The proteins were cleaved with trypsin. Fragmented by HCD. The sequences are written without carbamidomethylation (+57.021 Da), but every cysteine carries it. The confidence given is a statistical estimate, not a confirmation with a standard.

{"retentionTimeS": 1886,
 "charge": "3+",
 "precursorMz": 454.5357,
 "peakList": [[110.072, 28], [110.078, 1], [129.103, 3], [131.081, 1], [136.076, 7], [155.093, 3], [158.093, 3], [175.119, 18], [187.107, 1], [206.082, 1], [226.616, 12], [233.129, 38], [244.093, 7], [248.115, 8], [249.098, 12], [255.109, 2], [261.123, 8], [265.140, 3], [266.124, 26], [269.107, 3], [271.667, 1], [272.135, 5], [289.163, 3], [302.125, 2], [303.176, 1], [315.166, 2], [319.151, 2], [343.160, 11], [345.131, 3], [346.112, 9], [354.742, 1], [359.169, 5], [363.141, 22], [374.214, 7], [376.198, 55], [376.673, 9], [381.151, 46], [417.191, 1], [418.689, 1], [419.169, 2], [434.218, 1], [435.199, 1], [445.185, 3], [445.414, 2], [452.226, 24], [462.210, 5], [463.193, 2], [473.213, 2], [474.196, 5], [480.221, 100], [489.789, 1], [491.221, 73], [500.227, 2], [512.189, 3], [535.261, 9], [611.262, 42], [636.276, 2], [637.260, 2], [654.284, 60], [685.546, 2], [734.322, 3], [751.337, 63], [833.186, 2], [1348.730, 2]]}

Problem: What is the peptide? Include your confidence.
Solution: HQDVMPYDSNR
Certainty: 99%
Alternative assignments: none found

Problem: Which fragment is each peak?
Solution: 110.072 immonium H; 136.076 immonium Y; 158.093 y1-NH3; 175.119 y1; 233.129 int. PY-CO; 244.093 int. QD; 248.115 b2-H2O; 249.098 b2-NH3; 261.123 int. PY; 266.124 b2; 272.135 y2-NH3; 289.163 y2; 343.160 int. QDV; 359.169 y3-NH3; 363.141 b3-H2O; 376.198 y3; 381.151 b3; 452.226 a4; 462.210 b4-H2O; 463.193 b4-NH3; 473.213 y4-H2O; 474.196 y4-NH3; 480.221 b4; 491.221 y4; 611.262 b5; 636.276 y5-H2O; 637.260 y5-NH3; 654.284 y5; 751.337 y6

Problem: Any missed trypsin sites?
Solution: No site was missed.

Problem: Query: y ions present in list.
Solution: y1, y2, y3, y4, y5 and y6.